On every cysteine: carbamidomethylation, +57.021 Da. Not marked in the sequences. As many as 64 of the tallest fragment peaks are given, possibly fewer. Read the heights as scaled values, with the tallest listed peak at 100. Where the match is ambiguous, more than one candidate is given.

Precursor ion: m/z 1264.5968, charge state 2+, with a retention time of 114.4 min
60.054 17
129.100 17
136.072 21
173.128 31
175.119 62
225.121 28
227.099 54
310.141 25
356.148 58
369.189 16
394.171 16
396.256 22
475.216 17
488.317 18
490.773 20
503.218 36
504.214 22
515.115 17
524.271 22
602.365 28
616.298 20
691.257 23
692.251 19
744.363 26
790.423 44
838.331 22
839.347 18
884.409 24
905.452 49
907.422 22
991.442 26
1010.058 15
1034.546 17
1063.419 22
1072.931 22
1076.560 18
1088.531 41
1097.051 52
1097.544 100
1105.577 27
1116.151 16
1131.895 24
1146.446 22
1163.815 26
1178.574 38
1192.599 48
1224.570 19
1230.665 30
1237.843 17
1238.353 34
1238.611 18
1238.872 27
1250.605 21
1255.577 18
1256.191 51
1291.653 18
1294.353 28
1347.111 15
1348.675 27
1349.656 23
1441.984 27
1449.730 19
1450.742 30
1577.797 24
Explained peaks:
175.119  y1 +R
488.317  y4 +TLV
602.365  y5 +N
790.423  y7 +GM
905.452  y8 +D
1105.577  y10 +SI
1192.599  y11 +S
1291.653  y12 +V
1348.675  y13 +G
1449.730  y14 +T
1577.797  y15 +Q
1097.051  y20 2+
1178.574  y21 2+ +Y
691.257  b5
838.331  b6 +F
1088.531  y10-NH3
1255.577  prec-H2O 2+
356.148  PEE internal
616.298  PEEFI internal
1097.544  y20 2+ iso1
1450.742  y14 iso1
First choice: [Carbamyl]-EYPEEFIQTGVSSIDGMNTLVR, probability 0.85 or anything else, probability 0.15
Modified residues: carbamylation on the N-terminus | Calculated monoisotopic mass: 2527.1901 Da | Mass error: -4.4 ppm | Explained intensity: 43% | Cleavages seen: 15 of 21 | Protein match: A-type ATP synthase subunit B (atpB, I3R1D2) | Protein's organism: Haloferax mediterranei | Precursor neutral mass: 2527.179 Da | Order not fixed by the main ion series: P3-E5, S13-I14, G16-M17, T19-V21

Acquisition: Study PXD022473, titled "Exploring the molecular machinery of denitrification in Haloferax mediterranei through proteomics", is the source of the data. The sample originates from Haloferax mediterranei ATCC 33500. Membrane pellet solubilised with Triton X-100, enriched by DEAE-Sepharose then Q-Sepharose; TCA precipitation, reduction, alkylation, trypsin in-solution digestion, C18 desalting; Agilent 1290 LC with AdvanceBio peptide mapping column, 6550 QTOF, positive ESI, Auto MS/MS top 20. Sample details: strain: R-4 (ATCC 33500); material: membrane fraction (detergent micelles); genotype: wild type; treatment: anaerobic with 50 mM nitrate (denitrifying); time: 6 days anaerobic incubation; medium: 20% salt water with 0.5% yeast extract; extract: Triton X-100 solubilised membrane proteins; method: reversed-phase peptide LC, positive ESI QTOF, Auto MS/MS. Digestion enzyme: trypsin. The experiment used CID for fragmentation.